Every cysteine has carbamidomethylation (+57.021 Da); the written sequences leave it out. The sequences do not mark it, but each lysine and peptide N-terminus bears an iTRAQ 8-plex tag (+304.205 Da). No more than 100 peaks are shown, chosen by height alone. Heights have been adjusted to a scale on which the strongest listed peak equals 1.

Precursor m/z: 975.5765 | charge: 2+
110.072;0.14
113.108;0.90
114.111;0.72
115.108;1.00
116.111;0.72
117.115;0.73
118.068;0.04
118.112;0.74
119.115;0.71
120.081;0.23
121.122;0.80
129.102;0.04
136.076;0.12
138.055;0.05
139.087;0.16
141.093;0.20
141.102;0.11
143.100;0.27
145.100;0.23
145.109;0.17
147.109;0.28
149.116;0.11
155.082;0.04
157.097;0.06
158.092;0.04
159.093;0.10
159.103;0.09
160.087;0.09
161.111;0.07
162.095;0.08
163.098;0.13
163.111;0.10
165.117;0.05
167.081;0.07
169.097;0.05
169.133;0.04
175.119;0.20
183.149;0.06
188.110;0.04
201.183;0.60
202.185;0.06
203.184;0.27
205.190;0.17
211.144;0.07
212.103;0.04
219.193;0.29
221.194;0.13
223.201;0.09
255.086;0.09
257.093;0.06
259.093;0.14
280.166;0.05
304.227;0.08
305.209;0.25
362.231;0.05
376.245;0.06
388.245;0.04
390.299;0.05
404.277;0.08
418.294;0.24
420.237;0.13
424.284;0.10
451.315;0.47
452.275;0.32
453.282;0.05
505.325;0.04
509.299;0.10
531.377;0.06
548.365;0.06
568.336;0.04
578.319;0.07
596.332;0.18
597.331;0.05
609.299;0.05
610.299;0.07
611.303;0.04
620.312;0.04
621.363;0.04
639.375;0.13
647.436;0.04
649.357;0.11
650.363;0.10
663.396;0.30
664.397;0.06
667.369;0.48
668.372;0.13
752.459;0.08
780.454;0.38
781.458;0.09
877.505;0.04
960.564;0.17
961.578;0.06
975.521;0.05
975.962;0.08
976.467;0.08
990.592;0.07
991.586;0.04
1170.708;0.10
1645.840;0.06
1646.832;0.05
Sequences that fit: {"FGSAIPIPSLPDK": 0.99}
Modified residues: only the fixed ones; Intensity explained: 59%; Bonds covered: 9 of 12; Protein match: Sorting nexin-9 (SNX9, Q9Y5X1); Order not fixed by the main ion series: P8-L10, P11-D12
Fragment matches: 113.108 [tag reporter], 114.111 [tag reporter], 115.108 [tag reporter], 116.111 [tag reporter], 117.115 [tag reporter], 118.112 [tag reporter], 119.115 [tag reporter], 121.122 [tag reporter], 305.209 [intact tag], 424.284 [a1], 451.315 [y1], 452.275 [b1], 453.282 [b1 M+1], 509.299 [b2], 568.336 [a3], 578.319 [b3-18], 596.332 [b3], 597.331 [b3 M+1], 639.375 [a4], 649.357 [b4-18], 650.363 [b4-18 M+1], 663.396 [y3], 664.397 [y3 M+1], 667.369 [b4], 668.372 [b4 M+1], 752.459 [a5], 780.454 [b5], 781.458 [b5 M+1], 877.505 [b6], 960.564 [y6], 990.592 [b7], 1170.708 [y8]

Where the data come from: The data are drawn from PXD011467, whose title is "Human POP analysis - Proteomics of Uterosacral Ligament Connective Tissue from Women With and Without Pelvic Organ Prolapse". Species of origin: Homo sapiens. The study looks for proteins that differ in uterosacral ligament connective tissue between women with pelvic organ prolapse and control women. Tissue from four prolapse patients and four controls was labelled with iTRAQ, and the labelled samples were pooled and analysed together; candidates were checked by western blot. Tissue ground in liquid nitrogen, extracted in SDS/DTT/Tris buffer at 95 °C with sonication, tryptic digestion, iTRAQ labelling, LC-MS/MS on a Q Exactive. The sample: material: uterosacral ligament connective tissue. Proteins were digested with trypsin. Data were collected on Q Exactive.